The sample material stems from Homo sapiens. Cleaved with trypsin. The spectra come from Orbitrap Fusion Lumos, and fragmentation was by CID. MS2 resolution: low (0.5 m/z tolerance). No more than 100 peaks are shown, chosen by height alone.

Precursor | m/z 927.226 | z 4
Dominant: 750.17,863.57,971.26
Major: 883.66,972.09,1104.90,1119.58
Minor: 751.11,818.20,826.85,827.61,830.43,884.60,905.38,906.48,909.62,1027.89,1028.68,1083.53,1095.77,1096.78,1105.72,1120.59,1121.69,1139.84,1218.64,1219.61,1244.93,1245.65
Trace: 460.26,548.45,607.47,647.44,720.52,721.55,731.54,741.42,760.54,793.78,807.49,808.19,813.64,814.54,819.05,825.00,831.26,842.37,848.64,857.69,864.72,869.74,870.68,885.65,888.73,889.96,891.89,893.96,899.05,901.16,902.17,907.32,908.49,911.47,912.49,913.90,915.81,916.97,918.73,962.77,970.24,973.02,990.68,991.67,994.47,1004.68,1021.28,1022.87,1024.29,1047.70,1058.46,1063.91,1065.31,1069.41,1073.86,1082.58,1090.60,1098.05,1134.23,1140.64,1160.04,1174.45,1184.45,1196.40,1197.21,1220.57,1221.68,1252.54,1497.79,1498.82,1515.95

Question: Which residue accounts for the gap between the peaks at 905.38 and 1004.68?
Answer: The distance between the peaks is 99.30, which fits the residue mass of valine (V), 99.07.

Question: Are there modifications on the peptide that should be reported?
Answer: Yes, the peptide has a TMT 6/10/11-plex tag on the N-terminus and a TMT 6/10/11-plex tag on K28.

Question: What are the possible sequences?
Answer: [TMT6plex]-DDFLGQVDVPLSHLPTEDPTMERPYTFK[TMT6plex]
How sure: confident

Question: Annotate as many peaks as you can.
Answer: 460.26 [b2]; 720.52 [b4]; 750.17 [y10 2+]; 830.43 [y19 3+]; 863.57 [y20 3+]; 883.66 [b14 2+]; 905.38 [b6]; 971.26 [y14 2+]; 1004.68 [b7]; 1027.89 [y15 2+]; 1104.90 [b18 2+]; 1119.58 [b8]; 1120.59 [b8 isotope]; 1218.64 [b9]; 1219.61 [b9 isotope]; 1244.93 [y19 2+]; 1515.95 [b12]